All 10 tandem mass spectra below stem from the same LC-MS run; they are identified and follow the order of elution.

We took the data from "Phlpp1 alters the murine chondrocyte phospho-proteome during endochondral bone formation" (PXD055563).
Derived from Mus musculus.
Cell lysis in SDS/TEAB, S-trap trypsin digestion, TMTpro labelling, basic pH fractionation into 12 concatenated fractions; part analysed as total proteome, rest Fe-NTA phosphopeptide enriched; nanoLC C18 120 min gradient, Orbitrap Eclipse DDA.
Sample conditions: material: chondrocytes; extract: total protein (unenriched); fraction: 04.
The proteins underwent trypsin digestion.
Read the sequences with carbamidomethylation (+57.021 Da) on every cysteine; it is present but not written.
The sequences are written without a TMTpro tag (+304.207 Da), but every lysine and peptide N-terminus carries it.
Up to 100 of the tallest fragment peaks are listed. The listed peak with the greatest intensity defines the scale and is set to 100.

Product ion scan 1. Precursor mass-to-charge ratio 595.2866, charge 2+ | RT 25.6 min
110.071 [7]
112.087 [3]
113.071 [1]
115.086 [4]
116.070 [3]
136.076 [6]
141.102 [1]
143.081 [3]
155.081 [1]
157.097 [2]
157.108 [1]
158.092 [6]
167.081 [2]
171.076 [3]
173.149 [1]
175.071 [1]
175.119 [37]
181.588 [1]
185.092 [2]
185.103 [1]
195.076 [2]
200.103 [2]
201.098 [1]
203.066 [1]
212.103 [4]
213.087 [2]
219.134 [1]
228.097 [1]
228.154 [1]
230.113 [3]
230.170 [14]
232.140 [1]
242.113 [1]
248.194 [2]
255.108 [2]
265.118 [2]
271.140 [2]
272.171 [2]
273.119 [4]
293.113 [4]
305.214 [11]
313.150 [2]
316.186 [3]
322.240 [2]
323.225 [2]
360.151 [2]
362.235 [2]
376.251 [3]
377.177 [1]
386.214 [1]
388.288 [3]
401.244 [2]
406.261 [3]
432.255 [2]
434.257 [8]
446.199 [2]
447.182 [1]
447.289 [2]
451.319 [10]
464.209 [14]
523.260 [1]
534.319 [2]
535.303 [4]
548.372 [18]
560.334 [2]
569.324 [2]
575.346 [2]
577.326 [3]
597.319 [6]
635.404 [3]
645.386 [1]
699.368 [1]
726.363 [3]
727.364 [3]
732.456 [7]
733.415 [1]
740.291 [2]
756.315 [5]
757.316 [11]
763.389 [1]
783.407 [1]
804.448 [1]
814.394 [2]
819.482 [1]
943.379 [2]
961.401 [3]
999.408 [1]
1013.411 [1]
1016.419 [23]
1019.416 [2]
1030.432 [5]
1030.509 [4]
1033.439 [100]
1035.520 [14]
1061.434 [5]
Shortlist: {"EYESSDR": "95%"}
Molecular formula: C43[13C]7H77N11[15N]2O20
Taxon: Mus musculus
Precursor neutral mass: 1188.559 Da
Residues whose order the peaks leave open: S5-D6
Peak annotations:
ion	m/z
y1	175.119
y4	464.209
tag ion	305.214
b1	434.257
y1-17	158.092
b2	597.319
imm(Y)	136.076
y6	756.315
y2-17	273.119
imm(R-17)	112.087
b3	726.363
a1	406.261
y3-17	360.151
y4-18	446.199
a2	569.324
y1-18	157.108
y3	377.177
y4-17	447.182

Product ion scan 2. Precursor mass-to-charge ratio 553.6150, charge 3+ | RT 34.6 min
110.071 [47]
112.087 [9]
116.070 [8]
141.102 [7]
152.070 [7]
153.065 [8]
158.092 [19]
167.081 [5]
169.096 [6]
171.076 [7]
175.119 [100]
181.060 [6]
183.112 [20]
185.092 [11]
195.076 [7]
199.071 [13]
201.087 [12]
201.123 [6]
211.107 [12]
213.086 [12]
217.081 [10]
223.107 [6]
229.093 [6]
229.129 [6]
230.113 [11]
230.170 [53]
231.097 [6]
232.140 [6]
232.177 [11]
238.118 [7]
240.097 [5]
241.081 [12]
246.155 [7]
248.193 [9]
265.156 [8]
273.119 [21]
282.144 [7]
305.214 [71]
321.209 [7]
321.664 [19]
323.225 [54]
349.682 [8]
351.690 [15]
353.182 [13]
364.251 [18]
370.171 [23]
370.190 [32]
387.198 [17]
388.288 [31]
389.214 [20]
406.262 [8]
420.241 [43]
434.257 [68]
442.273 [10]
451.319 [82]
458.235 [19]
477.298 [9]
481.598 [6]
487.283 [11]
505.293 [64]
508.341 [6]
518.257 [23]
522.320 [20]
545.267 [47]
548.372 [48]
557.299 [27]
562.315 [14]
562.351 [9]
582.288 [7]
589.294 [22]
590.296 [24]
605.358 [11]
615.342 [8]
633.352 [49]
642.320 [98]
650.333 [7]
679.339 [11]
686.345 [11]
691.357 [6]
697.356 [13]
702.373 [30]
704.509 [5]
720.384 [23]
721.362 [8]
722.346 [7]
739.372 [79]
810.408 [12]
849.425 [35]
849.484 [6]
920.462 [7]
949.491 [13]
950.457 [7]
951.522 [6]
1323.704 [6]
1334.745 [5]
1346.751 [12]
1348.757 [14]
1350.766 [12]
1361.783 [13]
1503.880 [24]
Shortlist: {"EAQSEAPPSAPDR": "99%"}
Molecular formula: C63[13C]7H112N18[15N]2O26
Precursor neutral mass: 1657.823 Da
Residues whose order the peaks leave open: P11-D12
Peak annotations:
ion	m/z
y1	175.119
y6	642.320
y7	739.372
tag ion	305.214
b1	434.257
b2	505.293
b3	633.352
y5	545.267
b5	849.425
y7(2+)	370.190
b4-18	702.373
b4	720.384
y3-17	370.171
y2-17	273.119
y4	458.235
y1-17	158.092
y6(2+)	321.664
y3	387.198
internal APPS	353.182
internal SE-18	199.071
y8	810.408
internal PD	213.086
internal EA	201.087
b2-18	487.283
internal PS	185.092
a3	605.358
internal SE	217.081
imm(R-17)	112.087
a2	477.298
a1	406.262
y7-18	721.362
b3-18	615.342
b6	920.462
internal PPS	282.144
y7-17	722.346
internal AP-28	141.102
internal AP	169.096
internal PS-18	167.081

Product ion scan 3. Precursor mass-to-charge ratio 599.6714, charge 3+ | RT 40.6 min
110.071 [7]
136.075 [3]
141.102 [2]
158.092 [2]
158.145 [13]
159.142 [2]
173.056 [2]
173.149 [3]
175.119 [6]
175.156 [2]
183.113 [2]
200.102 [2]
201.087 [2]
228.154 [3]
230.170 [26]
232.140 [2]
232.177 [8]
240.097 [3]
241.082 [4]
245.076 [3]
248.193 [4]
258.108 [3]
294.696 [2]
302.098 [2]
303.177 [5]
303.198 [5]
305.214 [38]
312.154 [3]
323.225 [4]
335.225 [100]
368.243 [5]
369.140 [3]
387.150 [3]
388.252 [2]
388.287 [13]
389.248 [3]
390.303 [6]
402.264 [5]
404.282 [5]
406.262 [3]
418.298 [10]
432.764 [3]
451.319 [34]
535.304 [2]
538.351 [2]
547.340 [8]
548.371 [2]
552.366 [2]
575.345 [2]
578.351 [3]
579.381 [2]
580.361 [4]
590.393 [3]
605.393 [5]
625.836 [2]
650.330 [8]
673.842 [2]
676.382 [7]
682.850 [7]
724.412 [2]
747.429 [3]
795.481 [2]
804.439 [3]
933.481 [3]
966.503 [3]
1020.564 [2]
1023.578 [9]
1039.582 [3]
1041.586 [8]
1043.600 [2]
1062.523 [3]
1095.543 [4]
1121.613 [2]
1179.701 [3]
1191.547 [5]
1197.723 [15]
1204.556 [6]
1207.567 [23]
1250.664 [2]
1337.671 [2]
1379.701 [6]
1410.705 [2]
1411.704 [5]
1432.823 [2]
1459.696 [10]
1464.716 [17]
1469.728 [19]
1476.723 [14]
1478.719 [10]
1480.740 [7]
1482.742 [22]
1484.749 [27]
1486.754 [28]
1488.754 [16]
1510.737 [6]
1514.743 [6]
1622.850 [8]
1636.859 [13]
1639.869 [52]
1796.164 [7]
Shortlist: {"IEEQEEQRK": "90%"}
Molecular formula: C64[13C]14H131N17[15N]4O26
Taxon: Mus musculus
Precursor neutral mass: 1795.992 Da
Residues whose order the peaks leave open: Q7-R8
Peak annotations:
ion	m/z
tag ion	305.214
y1	451.319
b1	418.298
b2	547.340
b3	676.382
y8	1379.701
a1	390.303
y3(2+)	368.243
y2-17	590.393
b5	933.481
b6	1062.523
b4	804.439
y4(2+)	432.764
y7	1250.664
y6	1121.613
y7(2+)	625.836
b8(2+)	673.842

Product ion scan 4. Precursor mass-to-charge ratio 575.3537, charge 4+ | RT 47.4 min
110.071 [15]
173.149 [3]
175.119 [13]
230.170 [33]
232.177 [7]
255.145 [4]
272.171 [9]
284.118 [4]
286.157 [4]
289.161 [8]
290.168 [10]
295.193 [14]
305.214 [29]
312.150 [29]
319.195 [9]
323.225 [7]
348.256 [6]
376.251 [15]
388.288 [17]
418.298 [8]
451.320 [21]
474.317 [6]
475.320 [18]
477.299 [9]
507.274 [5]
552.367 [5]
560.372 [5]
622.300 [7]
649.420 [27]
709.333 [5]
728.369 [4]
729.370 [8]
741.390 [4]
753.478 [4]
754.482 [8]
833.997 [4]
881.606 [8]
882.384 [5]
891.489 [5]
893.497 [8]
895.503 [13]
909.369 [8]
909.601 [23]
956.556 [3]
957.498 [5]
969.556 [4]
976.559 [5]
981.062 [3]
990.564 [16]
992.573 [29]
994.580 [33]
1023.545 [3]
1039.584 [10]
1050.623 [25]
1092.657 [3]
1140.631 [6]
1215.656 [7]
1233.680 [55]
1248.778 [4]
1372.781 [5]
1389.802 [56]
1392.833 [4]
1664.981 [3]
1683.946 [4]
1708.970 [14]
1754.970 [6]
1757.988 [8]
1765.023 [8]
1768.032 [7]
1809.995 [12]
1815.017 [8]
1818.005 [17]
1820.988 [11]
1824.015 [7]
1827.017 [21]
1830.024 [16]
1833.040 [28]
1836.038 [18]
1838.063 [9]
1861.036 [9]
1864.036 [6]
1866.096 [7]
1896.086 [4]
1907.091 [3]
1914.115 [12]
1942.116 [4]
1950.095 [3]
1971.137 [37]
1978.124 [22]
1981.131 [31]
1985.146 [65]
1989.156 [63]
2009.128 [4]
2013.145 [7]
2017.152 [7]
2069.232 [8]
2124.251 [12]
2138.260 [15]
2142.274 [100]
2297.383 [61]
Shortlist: {"ATKPLEGSTRPTK": "99%"}
Molecular formula: C83[13C]21H179N21[15N]6O29
Taxon: Mus musculus
Precursor neutral mass: 2297.386 Da
Residues whose order the peaks leave open: P4-L5, G7-S8, T9-R10
Peak annotations:
ion	m/z
y10	1389.802
tag ion	305.214
y3	649.420
y7	1050.623
b3	909.601
y1	451.320
b1	376.251
b2	477.299
a3	881.606
a1	348.256
b5(2+)	560.372
y2	552.367
y10-17	1372.781
b6	1248.778
b8	1392.833

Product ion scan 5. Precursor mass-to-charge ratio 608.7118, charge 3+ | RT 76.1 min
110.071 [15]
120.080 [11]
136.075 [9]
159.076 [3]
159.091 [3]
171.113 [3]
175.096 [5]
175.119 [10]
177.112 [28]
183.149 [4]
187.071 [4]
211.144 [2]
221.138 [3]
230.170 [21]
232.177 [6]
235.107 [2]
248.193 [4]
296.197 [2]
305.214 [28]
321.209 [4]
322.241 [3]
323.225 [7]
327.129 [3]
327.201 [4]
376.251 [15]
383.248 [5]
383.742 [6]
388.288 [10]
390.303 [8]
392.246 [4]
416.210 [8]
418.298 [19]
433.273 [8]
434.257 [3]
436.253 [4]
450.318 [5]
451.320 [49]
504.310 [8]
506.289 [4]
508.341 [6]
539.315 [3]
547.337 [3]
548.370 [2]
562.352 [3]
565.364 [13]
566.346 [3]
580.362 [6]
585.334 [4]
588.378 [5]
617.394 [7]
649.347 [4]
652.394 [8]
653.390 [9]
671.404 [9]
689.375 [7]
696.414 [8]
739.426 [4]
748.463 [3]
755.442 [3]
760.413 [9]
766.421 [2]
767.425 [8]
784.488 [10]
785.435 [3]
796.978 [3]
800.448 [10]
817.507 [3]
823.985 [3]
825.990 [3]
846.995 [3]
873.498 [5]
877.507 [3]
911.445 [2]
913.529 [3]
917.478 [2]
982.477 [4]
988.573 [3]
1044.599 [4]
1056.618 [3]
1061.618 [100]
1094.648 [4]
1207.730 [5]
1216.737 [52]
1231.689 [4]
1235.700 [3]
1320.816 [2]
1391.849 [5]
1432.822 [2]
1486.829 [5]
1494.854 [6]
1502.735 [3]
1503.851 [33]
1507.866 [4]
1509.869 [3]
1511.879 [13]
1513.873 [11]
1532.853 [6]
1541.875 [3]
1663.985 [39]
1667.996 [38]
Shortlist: {"QALLSLEGTRK": "90%"}
Molecular formula: C68[13C]14H144N18[15N]4O23
Taxon: Mus musculus
Precursor neutral mass: 1823.114 Da
Residues whose order the peaks leave open: L6-E7, G8-R10
Peak annotations:
ion	m/z
y1	451.320
tag ion	305.214
b1	433.273
b2	504.310
y9-17(2+)	652.394
b3	617.394
y8	1207.730
y4(2+)	383.248
y10	1391.849
y7	1094.648
b5	817.507
y4-17	748.463
y5-17	877.507
y7-17(2+)	539.315
y9	1320.816

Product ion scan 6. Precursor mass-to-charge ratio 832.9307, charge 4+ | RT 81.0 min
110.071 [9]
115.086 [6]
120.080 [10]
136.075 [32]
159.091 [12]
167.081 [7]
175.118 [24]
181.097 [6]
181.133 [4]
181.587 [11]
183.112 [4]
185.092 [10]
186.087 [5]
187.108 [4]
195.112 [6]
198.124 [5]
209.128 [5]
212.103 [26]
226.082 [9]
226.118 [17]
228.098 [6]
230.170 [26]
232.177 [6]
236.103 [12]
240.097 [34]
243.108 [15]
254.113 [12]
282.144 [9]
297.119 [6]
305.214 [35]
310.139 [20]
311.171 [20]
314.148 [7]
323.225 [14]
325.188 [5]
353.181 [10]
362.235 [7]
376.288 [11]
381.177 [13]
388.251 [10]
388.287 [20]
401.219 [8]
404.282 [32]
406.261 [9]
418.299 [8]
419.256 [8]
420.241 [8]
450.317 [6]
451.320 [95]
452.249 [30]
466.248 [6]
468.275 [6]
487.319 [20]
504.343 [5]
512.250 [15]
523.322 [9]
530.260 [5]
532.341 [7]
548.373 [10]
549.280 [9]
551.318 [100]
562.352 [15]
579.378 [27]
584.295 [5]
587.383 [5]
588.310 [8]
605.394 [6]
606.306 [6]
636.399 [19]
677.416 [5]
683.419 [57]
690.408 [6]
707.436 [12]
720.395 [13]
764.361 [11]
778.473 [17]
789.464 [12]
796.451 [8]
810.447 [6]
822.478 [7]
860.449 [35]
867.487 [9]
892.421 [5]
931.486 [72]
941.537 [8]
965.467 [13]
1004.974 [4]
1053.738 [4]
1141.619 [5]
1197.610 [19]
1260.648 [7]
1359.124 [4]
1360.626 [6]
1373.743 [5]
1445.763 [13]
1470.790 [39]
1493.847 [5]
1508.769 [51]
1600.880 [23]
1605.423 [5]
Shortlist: {"M[+15.9949]VPPDAPSSVSTGSPQPPSFTYAQQK": "90%"}
Molecular formula: C135[13C]14H232N32[15N]4O47S
Taxon: Mus musculus
Precursor neutral mass: 3327.694 Da
Residues whose order the peaks leave open: P3-D5, P7-Q16, P18-T21
Peak annotations:
ion	m/z
b2	551.318
y1	451.320
b6	931.486
y10	1470.790
b5	860.449
tag ion	305.214
imm(Y)	136.075
b1	452.249
y2	579.378
b2-64	487.319
internal PPD	310.139
y4	778.473
y2-17	562.352
internal PPDA	381.177
y3	707.436
imm(F)	120.080
a2	523.322
b6-64	867.487
internal PPS	282.144
y5	941.537
b5-64	796.451
y3-17	690.408
internal PPSFT	530.260
y9	1373.743

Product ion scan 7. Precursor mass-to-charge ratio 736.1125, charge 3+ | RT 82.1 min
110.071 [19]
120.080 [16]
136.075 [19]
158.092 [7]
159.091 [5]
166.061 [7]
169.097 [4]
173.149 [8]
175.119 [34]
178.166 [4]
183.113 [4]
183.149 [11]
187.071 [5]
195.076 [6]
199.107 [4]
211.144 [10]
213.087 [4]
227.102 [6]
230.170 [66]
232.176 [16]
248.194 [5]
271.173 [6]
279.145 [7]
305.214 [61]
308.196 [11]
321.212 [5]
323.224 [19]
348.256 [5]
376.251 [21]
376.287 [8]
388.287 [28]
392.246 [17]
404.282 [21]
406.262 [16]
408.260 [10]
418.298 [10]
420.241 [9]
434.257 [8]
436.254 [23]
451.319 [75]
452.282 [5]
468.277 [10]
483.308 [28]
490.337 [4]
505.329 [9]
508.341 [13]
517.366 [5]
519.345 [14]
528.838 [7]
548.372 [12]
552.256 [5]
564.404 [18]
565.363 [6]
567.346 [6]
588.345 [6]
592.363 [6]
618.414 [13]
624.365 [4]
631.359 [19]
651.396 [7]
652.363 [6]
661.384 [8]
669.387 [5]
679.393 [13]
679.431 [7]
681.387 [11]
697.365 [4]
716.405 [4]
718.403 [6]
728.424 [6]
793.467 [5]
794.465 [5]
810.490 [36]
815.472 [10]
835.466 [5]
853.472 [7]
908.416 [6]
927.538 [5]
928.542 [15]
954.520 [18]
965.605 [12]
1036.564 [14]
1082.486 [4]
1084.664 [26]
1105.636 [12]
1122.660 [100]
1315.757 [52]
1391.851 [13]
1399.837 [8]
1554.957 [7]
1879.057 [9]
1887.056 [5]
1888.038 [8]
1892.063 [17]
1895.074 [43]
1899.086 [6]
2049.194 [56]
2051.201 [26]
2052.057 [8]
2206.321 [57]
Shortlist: {"AFEKPPLVQTQALR": "99%"}
Molecular formula: C89[13C]14H170N22[15N]4O26
Taxon: Mus musculus
Precursor neutral mass: 2205.316 Da
Residues whose order the peaks leave open: F2-E3, P5-L7, T10-L13
Peak annotations:
ion	m/z
y10	1122.660
tag ion	305.214
p	2206.321
y1	175.119
b4	1084.664
b1	376.251
imm(F)	120.080
b7	1391.851
y10-17	1105.636
y7	815.472
y1-17	158.092
y11	1554.957
b3	652.363
y5	588.345
y2-17	271.173
a1	348.256
a3	624.365
y6	716.405

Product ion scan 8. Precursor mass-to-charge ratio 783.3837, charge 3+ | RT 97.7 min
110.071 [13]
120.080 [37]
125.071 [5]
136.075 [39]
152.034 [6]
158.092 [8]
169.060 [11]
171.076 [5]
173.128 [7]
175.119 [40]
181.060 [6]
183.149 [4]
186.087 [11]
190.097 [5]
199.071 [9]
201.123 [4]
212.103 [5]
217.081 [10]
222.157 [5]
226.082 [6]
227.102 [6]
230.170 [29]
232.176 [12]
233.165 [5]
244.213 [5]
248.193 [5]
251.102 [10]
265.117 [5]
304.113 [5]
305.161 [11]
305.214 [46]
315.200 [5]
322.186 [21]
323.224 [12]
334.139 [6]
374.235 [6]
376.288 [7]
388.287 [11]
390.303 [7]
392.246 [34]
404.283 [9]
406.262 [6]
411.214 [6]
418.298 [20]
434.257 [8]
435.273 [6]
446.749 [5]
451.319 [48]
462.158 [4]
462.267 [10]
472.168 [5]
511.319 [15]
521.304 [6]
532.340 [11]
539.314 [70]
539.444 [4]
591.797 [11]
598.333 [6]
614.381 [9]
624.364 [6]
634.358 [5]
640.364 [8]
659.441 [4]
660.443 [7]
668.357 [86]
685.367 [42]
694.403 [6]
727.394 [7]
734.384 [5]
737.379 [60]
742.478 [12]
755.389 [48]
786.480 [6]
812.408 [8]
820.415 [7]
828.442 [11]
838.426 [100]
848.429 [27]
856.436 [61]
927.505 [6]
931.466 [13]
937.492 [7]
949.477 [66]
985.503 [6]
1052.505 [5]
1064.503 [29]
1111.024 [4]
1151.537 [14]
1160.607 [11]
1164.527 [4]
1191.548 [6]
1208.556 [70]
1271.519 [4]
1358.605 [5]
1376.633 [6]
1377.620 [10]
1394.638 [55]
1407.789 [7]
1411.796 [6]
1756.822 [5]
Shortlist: {"SFESTVGQGSDTYSYIFR": "99%"}
Molecular formula: C99[13C]7H155N23[15N]2O35
Taxon: Mus musculus
Precursor neutral mass: 2347.129 Da
Residues whose order the peaks leave open: V6-Q8
Peak annotations:
ion	m/z
b5-18	838.426
b3	668.357
b2	539.314
y10	1208.556
y7	949.477
b5	856.436
b4-18	737.379
b4	755.389
tag ion	305.214
y5	685.367
y1	175.119
imm(Y)	136.075
imm(F)	120.080
b1	392.246
y8	1064.503
y6	848.429
y2	322.186
a2	511.319
y9	1151.537
y7-18	931.466
internal GQ	186.087
y2-17	305.161
a5	828.442
internal YS	251.102
internal ES	217.081
internal ES-18	199.071
a3	640.364
y1-17	158.092
b6-18	937.492
internal TV-28	173.128
a4	727.394
y3	435.273
y4	598.333
b2-18	521.304
internal TY	265.117
internal SDT	304.113
internal TV	201.123

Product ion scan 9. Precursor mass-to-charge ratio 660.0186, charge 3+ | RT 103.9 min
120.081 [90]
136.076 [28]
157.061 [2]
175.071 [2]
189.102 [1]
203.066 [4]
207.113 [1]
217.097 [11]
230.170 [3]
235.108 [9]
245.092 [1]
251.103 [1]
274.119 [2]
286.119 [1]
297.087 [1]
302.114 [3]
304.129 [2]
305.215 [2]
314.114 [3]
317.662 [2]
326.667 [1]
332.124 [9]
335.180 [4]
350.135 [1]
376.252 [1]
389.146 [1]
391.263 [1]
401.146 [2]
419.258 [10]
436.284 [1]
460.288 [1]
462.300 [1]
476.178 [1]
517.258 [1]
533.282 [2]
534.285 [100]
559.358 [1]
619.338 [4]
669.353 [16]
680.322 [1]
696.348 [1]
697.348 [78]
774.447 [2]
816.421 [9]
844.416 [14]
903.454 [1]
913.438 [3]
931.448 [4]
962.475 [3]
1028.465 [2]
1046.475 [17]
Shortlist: {"AQDLDDLENTVATLR": "90%"}
Molecular formula: C77[13C]7H141N21[15N]2O31
Taxon: Mus musculus
Precursor neutral mass: 1977.034 Da
Residues whose order the peaks leave open: Q2-D3, L4-D6, L7-E8, N9-T10, A12-R15
Peak annotations:
ion	m/z
b3	619.338
b6	962.475
tag ion	305.215
y7	774.447
y4	460.288
b1	376.252
y5	559.358

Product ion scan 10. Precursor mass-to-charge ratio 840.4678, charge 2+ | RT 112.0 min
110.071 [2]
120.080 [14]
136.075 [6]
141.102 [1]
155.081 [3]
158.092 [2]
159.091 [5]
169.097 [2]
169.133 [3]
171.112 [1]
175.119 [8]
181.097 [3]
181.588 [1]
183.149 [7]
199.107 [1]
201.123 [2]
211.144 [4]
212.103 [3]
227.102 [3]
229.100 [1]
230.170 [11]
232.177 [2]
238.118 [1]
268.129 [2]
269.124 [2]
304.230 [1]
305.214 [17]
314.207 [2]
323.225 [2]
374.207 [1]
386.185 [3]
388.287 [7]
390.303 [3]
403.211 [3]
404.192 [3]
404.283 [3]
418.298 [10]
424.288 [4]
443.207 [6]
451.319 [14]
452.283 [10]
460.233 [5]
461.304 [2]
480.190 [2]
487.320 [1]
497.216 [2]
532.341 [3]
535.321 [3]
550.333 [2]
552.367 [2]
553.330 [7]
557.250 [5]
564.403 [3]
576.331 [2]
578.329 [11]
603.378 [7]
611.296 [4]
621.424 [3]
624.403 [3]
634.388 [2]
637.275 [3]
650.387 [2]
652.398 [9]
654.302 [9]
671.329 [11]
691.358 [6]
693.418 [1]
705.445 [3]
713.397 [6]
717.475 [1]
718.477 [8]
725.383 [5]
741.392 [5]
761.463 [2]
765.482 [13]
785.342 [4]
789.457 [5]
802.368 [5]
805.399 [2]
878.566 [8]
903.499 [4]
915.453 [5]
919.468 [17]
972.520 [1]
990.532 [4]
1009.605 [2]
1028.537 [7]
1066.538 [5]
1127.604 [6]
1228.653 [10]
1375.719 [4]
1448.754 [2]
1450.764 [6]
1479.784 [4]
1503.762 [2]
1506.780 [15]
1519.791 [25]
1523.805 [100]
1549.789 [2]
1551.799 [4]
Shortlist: {"FTVLLMPNGPMR": "99%"}
Molecular formula: C70[13C]7H127N17[15N]2O18S2
Taxon: Mus musculus
Precursor neutral mass: 1678.921 Da
Residues whose order the peaks leave open: P7-N8, P10-M11
Peak annotations:
ion	m/z
tag ion	305.214
imm(F)	120.080
b4	765.482
y6	671.329
b1	452.283
y11	1228.653
b3	652.398
y6-17	654.302
b5	878.566
y1	175.119
y9	1028.537
b2	553.330
y10	1127.604
y4-17	443.207
y8	915.453
y4	460.233
y7	802.368
y5-17	557.250
a1	424.288
y7-17	785.342
y3-17	386.185
y3	403.211
a3	624.403
b2-18	535.321
internal PNG	269.124
internal TVL	314.207
y1-17	158.092
b3-18	634.388
b6	1009.605
internal PNGPM	497.216
Likely co-fragmented peptide: INAWNSPTLPIYEPGLK (3+, m/z 841.15): y1 451.319, b2 532.341, y2 564.403, b3 603.378, y3 621.424, y4 718.477, b4 789.457, b5 903.499, b6 990.532